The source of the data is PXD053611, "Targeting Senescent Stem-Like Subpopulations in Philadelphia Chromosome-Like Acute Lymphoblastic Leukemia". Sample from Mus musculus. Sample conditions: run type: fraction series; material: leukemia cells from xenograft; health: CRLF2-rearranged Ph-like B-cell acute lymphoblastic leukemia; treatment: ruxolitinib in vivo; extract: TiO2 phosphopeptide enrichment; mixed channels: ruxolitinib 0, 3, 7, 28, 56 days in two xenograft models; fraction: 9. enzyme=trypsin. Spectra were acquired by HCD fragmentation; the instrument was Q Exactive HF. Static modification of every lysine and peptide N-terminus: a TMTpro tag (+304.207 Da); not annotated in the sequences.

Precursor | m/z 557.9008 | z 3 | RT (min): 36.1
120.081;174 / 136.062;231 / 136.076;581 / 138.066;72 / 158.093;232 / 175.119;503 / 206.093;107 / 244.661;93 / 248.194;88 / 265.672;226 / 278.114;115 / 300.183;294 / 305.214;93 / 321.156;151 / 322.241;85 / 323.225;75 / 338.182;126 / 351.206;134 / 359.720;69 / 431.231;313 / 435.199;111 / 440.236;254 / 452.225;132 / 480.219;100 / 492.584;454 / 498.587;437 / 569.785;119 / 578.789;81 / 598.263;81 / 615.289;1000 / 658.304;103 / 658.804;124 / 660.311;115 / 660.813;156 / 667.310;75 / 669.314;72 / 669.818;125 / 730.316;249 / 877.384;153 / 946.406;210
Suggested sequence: S(+79.97)RS(+79.97)FDYNYR
Confidence: very strong, 99%
Elemental formula: C61[13C]7H101N17[15N]2O26P2
Monoisotopic mass: 1670.6816 Da
Matched intensity: 54%
Backbone bonds with an ion: 6 of 8
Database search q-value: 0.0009
Neutral mass: 1670.681 Da
Residues the ladder does not order: S1-S3
Peak identities:
120.081;174 [imm(F)] / 136.062;231 [?] / 136.076;581 [imm(Y)] / 138.066;72 [?] / 158.093;232 [y1-17] / 175.119;503 [y1] / 206.093;107 [?] / 244.661;93 [?] / 248.194;88 [?] / 265.672;226 [b2-98(2+)] / 278.114;115 [YN internal] / 300.183;294 [?] / 305.214;93 [cleaved tag] / 321.156;151 [y2-17] / 322.241;85 [?] / 323.225;75 [?] / 338.182;126 [y2] / 351.206;134 [?] / 359.720;69 [?] / 431.231;313 [?] / 435.199;111 [y3-17] / 440.236;254 [?] / 452.225;132 [y3] / 480.219;100 [b5-98(2+)] / 492.584;454 [?] / 498.587;437 [?] / 569.785;119 [?] / 578.789;81 [?] / 598.263;81 [y4-17] / 615.289;1000 [y4] / 658.304;103 [?] / 658.804;124 [?] / 660.311;115 [?] / 660.813;156 [?] / 667.310;75 [?] / 669.314;72 [?] / 669.818;125 [?] / 730.316;249 [y5] / 877.384;153 [y6] / 946.406;210 [y7-98]